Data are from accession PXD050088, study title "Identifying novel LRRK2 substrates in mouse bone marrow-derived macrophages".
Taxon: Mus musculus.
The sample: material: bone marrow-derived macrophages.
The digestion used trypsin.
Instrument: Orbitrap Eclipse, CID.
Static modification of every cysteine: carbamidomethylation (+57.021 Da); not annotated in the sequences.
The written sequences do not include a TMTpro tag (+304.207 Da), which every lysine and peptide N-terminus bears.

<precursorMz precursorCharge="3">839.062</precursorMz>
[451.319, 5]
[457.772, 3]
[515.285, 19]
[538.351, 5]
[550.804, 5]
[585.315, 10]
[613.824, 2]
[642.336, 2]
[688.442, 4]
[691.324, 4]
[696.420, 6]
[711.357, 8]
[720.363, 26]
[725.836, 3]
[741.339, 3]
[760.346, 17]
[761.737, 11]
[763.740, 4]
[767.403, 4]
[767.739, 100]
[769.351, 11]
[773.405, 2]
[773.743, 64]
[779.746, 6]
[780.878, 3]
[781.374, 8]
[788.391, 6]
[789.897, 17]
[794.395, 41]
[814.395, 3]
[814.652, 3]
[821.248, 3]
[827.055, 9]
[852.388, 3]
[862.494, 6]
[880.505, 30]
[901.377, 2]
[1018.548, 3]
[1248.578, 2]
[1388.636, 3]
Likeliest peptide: VQRPEDAS[Phospho]GGS[Phospho]SPSGTSK (0.50); else VQRPEDAS[Phospho]GGSS[Phospho]PSGTSK (0.45)
The doubt is over which residue is modified.
Observed mass: 2514.164 Da
Annotation, taking the likeliest candidate: 451.319 [y1] | 457.772 [b5++] | 515.285 [b6++] | 538.351 [y2] | 550.804 [b7++] | 585.315 [b8-H3PO4++] | 613.824 [b9-H3PO4++] | 642.336 [b10-H3PO4++] | 688.442 [b3] | 691.324 [b10++] | 696.420 [y4] | 725.836 [b11-H3PO4++] | 769.351 [b12-H3PO4++] | 862.494 [y6-H2O] | 880.505 [y6] | 901.377 [b14-H2O++] | 1248.578 [y10] | 1388.636 [y12-H3PO4]